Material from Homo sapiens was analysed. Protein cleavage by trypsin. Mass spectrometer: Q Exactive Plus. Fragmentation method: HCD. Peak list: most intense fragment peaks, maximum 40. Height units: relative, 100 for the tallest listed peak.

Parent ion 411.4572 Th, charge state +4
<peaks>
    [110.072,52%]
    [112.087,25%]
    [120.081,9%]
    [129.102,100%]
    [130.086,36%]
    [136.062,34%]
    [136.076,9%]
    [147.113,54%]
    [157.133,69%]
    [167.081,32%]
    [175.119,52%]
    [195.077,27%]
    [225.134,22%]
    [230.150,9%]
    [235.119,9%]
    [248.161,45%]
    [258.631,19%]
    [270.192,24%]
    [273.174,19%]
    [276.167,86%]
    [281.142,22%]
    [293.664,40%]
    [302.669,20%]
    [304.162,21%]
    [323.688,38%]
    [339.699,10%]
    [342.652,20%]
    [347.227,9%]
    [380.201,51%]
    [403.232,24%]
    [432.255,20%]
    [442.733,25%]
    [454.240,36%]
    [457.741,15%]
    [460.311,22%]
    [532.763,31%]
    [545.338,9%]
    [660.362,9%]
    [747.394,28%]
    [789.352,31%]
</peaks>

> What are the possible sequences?
ALPRGS[+79.9663]PHSDLKER
How sure: almost certain
Close rivals: none found

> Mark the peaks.
110.072 (imm. H), 112.087 (imm. R-NH3), 157.133 (a2), 175.119 (y1), 273.174 (y4 2+), 304.162 (y2), 432.255 (y3), 442.733 (y7 2+), 545.338 (y4), 660.362 (y5), 747.394 (y6)